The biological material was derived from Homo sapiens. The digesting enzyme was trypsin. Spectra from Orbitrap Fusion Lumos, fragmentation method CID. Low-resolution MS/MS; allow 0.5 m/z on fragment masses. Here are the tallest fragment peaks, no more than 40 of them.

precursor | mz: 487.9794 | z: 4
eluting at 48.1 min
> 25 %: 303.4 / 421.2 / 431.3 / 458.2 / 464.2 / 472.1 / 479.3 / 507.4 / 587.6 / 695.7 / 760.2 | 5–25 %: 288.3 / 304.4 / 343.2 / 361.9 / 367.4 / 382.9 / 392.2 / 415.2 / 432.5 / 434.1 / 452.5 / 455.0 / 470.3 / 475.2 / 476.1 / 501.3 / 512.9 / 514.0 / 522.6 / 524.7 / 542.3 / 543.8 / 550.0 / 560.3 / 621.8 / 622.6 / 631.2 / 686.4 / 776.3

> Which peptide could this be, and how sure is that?
[+229.1629]-HAGAYHC[+57.0215]FSEEQGAR (99%)

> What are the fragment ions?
[(695.7, "b10++"), (507.4, "b11+++"), (760.2, "b11++"), (431.3, "y4"), (303.4, "y3"), (464.2, "b10+++"), (587.6, "b8++"), (560.3, "y5"), (434.1, "b6++"), (631.2, "b9++"), (542.3, "y9++ or y5-H2O"), (343.2, "b7+++"), (514.0, "b7++"), (367.4, "b1"), (432.5, "y4 isotope"), (776.3, "y7"), (621.8, "b9-H2O++")]

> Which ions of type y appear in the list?
y3, y4, y5 and y7.

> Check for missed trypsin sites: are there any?
None present.

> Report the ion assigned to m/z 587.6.
Ion b8++ is the peak at m/z 587.6: the first 8 residues (HAGAYHCF), charge 2+.

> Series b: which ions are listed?
b1, b6, b7, b8, b9, b10 and b11.